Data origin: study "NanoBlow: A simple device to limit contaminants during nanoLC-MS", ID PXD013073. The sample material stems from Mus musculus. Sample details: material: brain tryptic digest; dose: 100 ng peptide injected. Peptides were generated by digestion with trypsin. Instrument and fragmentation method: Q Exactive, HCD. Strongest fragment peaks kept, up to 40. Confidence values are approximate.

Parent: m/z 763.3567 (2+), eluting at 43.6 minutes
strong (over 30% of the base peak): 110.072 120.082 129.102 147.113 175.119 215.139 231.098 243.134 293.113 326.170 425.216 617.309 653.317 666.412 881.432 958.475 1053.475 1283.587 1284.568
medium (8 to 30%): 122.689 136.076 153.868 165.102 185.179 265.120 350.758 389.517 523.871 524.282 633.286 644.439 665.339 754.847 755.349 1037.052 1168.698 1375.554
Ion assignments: 175.119 = y1; 425.216 = y3; 524.282 = y4; 653.317 = y5; 881.432 = y7; 1053.475 = y9; 1283.587 = y11; 243.134 = b2; 633.286 = y11-H2O++; 326.170 = b3-H2O; 215.139 = a2; 754.847 = precursor-NH3++; 231.098 = internal TE; 136.076 = immonium Y; 755.349 = precursor-NH3++ 13C
Possible sequences:
1. EITEGDEVEVYSR | very strong
Modifications: none | Calculated monoisotopic mass: 1524.6944 Da | Mass error: +2.9 ppm | Backbone bonds with an ion: 7 of 12 | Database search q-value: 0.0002 | From protein: RNA-binding protein FXR2 (Fxr2, Q9WVR4) | Organism: Mus musculus | Order not shown by the fragments: E1-I2, T3-E4, G5-D6, E7-V8, Y11-S12